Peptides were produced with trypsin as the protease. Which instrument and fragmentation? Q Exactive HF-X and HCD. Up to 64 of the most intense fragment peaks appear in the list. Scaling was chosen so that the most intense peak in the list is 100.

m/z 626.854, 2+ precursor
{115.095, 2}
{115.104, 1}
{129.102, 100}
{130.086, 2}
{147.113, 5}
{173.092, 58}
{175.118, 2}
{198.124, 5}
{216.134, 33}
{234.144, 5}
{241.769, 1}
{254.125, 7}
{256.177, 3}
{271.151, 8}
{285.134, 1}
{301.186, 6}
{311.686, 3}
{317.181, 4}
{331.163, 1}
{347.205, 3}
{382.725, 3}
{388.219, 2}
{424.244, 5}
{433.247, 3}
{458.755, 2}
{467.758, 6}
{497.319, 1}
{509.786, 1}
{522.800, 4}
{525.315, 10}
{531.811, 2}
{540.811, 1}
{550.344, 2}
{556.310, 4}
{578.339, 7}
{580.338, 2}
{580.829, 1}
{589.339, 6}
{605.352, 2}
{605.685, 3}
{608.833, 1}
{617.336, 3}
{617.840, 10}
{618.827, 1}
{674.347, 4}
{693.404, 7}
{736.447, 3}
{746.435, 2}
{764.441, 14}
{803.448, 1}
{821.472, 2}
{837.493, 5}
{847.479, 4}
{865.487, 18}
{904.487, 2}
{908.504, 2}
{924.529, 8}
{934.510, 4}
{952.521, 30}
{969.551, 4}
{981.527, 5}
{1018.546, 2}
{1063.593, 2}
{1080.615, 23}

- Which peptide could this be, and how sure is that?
  RVPTAPAATSKPG
Estimated confidence: 99%

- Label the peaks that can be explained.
  173.092 y2, 216.134 int(SK), 952.521 b10, 1080.615 b11, 865.487 b9, 764.441 b8, 525.315 b5, 924.529 a10, 693.404 b7, 589.339 b12(2+), 301.186 y3, 467.758 b10-18(2+), 424.244 b9-18(2+), 198.124 int(SK-18), 837.493 a9, 934.510 b10-18, 556.310 int(PAATSK), 317.181 int(TSK), 847.479 b9-18, 382.725 b8(2+), 256.177 b2, 347.205 b7(2+), 736.447 a8, 311.686 b6(2+), 433.247 b9(2+), 531.811 b11-18(2+), 580.338 b12-18(2+), 388.219 y4, 1063.593 b11-17, 746.435 b8-18, 580.829 b12-17(2+), 540.811 b11(2+), 497.319 a5, 331.163 int(AATS)

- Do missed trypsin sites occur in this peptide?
  1, C-terminal to R1.

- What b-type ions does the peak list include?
  b2, b5, b6, b7, b8, b9, b10, b11 and b12.